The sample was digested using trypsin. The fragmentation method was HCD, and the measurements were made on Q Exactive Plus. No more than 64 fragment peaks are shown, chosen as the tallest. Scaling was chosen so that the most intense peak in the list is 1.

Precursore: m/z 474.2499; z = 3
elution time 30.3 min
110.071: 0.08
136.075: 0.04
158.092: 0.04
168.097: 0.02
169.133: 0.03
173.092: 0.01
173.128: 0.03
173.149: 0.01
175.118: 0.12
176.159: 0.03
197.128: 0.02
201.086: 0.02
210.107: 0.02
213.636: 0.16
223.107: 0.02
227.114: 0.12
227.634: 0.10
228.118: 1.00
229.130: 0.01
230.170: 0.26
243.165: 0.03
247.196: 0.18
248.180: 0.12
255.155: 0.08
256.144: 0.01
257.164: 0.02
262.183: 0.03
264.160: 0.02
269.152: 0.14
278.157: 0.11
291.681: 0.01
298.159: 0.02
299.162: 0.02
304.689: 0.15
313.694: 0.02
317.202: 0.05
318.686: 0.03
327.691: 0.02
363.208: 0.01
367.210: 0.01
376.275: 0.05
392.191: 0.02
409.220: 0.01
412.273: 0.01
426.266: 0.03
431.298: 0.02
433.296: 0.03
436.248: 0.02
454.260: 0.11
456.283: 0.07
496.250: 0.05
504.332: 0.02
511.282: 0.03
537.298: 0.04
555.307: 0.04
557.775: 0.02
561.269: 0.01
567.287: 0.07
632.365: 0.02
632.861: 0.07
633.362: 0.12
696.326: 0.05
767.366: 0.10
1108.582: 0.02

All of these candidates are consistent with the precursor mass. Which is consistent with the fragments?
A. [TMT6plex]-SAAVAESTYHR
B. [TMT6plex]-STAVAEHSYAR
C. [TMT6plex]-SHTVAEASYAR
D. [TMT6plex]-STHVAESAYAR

The peptide is [TMT6plex]-SHTVAEASYAR (C). Compare the matched b and y ions: 2 for A, 4 for B, 13 for C and 10 for D.

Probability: 0.99
Peak assignments: 110.071 = immonium H, 136.075 = immonium Y, 158.092 = y1-NH3, 175.118 = y1, 227.634 = b2^2, 229.130 = y2-NH3, 230.170 = cleaved tag, 269.152 = b3-H2O^2, 278.157 = b3^2, 317.202 = b1, 318.686 = b4-H2O^2, 327.691 = b4^2, 363.208 = b5^2, 392.191 = y3-NH3, 409.220 = y3, 426.266 = a2, 436.248 = b2-H2O, 454.260 = b2, 496.250 = y4, 537.298 = b3-H2O, 555.307 = b3, 567.287 = y5, 696.326 = y6, 767.366 = y7